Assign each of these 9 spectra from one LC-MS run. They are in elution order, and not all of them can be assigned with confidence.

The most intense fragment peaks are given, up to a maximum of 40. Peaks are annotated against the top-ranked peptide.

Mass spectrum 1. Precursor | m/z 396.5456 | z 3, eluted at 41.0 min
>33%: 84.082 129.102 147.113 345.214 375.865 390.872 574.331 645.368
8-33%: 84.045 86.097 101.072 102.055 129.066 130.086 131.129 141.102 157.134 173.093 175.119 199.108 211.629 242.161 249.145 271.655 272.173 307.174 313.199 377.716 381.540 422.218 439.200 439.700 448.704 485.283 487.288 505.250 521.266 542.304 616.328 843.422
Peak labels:
84.045 → immonium E-H2O
84.082 → immonium K-NH3
102.055 → immonium E
129.102 → y1-H2O
130.086 → y1-NH3
147.113 → y1
345.214 → y3
390.872 → prec-NH3^3
422.218 → b7^2
487.288 → y5
521.266 → b9^2
616.328 → y6
843.422 → b7
Candidate: KEEK(cam)EAAPTK (0.20) / K(cam)EEKEAAPTK (0.05) / KE(cam)EKEAAPTK (0.05)
Localization is not certain.

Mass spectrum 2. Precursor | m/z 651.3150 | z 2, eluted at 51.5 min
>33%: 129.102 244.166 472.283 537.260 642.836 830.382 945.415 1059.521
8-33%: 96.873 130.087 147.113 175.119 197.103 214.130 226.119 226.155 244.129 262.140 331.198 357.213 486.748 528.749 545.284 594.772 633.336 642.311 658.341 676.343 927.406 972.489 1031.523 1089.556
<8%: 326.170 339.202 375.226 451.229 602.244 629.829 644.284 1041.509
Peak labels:
129.102 → y1-H2O
130.087 → y1-NH3
147.113 → y1
244.129 → y2-H2O
262.140 → y2
326.170 → int. PID
339.202 → b3-H2O
357.213 → b3
375.226 → y3
528.749 → y10-NH3^2
537.260 → y10^2
594.772 → y11^2
642.311 → prec-H2O^2
644.284 → b6
658.341 → y6
830.382 → y8
927.406 → b9
945.415 → y9
Candidate: LDKN(deam)GDGEPIDK (0.99)
Bond coverage: 8 of 11 | Stretches of unproven order: G5-D6, G7-P9

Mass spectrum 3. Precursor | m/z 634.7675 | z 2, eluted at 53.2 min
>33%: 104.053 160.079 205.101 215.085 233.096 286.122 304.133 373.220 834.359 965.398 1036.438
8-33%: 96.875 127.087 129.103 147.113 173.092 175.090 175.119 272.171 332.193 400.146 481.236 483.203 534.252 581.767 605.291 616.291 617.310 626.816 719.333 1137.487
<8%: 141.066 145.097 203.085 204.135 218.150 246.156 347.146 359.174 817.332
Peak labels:
104.053 → immonium M
129.103 → y1-H2O
145.097 → int. TA-CO
147.113 → y1
173.092 → int. TA
175.090 → int. AM-CO
203.085 → int. AM
205.101 → a2
215.085 → b2-H2O
218.150 → y2
233.096 → b2
286.122 → b3-H2O
304.133 → b3
332.193 → y3
483.203 → y9^2
534.252 → y5
605.291 → y6
719.333 → y7
817.332 → y8-NH3
834.359 → y8
965.398 → y9
1036.438 → y10
1137.487 → y11
Candidate: MTAMN(deam)NASDNAK (0.95)
Bond coverage: 10 of 11 | Stretches of unproven order: S8-D9

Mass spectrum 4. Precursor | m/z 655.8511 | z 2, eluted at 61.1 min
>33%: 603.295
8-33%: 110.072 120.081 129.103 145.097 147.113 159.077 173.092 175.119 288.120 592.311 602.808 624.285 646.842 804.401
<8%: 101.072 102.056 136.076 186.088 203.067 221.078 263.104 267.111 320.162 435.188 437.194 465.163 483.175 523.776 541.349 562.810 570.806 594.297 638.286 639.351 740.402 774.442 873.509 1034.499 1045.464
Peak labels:
101.072 → immonium Q
102.056 → immonium E
110.072 → immonium H
129.103 → y1-H2O
147.113 → y1
186.088 → b2
437.194 → b4
562.810 → y10^2
646.842 → prec-NH3^2
774.442 → y7
873.509 → y8
Candidate: NANHVEVGQTLK picked at isotope +1 (0.75)

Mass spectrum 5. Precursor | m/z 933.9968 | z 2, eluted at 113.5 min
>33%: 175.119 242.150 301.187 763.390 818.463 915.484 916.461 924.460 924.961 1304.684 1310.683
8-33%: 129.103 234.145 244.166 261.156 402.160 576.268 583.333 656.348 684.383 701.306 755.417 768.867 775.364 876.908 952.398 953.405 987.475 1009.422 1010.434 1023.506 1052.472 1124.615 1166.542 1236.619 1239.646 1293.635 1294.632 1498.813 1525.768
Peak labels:
175.119 → y1
242.150 → b3
402.160 → int. SQAD
583.333 → y5
684.383 → y6
755.417 → y7
763.390 → y14^2
1124.615 → y10
1239.646 → y11
1310.683 → y12
1525.768 → y14
Candidate: GLAVSQADQQLATHTAVR picked at isotope +1 (0.99)
Bond coverage: 9 of 17 | Stretches of unproven order: G1-A3, S5-Q6, Q9-L11, H14-V17

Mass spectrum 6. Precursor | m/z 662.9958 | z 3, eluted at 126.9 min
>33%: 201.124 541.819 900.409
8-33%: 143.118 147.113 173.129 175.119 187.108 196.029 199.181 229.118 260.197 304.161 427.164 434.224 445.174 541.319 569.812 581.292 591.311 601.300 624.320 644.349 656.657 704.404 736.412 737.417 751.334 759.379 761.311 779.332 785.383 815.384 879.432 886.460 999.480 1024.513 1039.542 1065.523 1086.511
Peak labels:
147.113 → y1
187.108 → int. SV
201.124 → a2
229.118 → b2
434.224 → y4
581.292 → y5
601.300 → b11^2
624.320 → y17^3
656.657 → prec-H2O^3
751.334 → y14^2
785.383 → y7
815.384 → y15^2
879.432 → y16^2
900.409 → y8
999.480 → y9
1086.511 → y10
Candidate: DLKKPGTC(cam)SVN(deam)GFFGTEK picked at isotope +1 (0.75)

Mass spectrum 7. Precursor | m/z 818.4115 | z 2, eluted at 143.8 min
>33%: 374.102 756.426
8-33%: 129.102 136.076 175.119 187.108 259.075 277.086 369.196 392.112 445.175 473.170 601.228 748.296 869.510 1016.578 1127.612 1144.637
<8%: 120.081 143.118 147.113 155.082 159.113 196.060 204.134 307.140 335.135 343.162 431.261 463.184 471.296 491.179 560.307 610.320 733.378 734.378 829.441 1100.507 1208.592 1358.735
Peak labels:
120.081 → immonium F
129.102 → y1-H2O
147.113 → y1
259.075 → b2-H2O
277.086 → b2
343.162 → int. DVQ
374.102 → b3-H2O
392.112 → b3
431.261 → y4
463.184 → a4
473.170 → b4-H2O
491.179 → b4
560.307 → y5
601.228 → b5-H2O
610.320 → int. PVEQGV
748.296 → b6-H2O
756.426 → y7
869.510 → y8
1016.578 → y9
1127.612 → y10-NH3
1144.637 → y10
1358.735 → y12
Candidate: EM(ox)DVQFIPVEQGVK picked at isotope +1 (0.98)
Bond coverage: 9 of 13 | Stretches of unproven order: E1-M2, P8-V9, Q11-V13

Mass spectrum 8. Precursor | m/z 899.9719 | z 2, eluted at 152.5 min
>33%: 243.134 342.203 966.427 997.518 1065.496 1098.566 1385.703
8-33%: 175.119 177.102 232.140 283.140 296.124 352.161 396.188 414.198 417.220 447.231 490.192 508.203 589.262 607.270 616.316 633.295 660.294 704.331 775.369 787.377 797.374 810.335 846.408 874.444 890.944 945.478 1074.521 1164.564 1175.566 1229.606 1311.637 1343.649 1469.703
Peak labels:
175.119 → y1
232.140 → y2
243.134 → b2
342.203 → b3
417.220 → y4
787.377 → y7
997.518 → y9
1098.566 → y10
1229.606 → y11
1343.649 → y12
Candidate: LEVINMTPLNQQGQGR picked at isotope +1 (0.99)
Bond coverage: 10 of 15 | Stretches of unproven order: L1-E2, P8-L9, N10-Q12, G13-Q14

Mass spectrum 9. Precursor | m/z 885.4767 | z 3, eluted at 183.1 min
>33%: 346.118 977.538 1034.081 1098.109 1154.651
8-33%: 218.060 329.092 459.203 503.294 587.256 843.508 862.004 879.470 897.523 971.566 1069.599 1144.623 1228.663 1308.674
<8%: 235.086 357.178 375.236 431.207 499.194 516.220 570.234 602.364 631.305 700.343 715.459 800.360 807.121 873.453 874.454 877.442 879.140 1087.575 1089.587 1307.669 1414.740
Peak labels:
218.060 → b2
329.092 → b3-NH3
346.118 → b3
375.236 → y3
431.207 → a4
459.203 → b4
499.194 → b5-NH3
516.220 → b5
570.234 → b6-NH3
587.256 → b6
602.364 → y5
700.343 → b7
862.004 → y16^2
879.140 → prec-H2O^3
879.470 → prec-NH3^3
897.523 → y17^2
977.538 → y18^2
1034.081 → y19^2
1069.599 → y20^2
1089.587 → y21-NH3^2
1098.109 → y21^2
1154.651 → y22^2
Candidate: C(cam)GQLGALC(cam)AGQIVTQLGARPQVSLR picked at isotope +1 (0.90)
Bond coverage: 10 of 24 | Stretches of unproven order: C1-G2, G10-P20, Q21-V22, S23-R25

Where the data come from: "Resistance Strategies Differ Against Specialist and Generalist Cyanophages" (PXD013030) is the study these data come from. Recorded for this sample: organism: Synechococcus; treatment: cyanophage infection. Proteins were cut into peptides with trypsin. Setup: Q Exactive, HCD.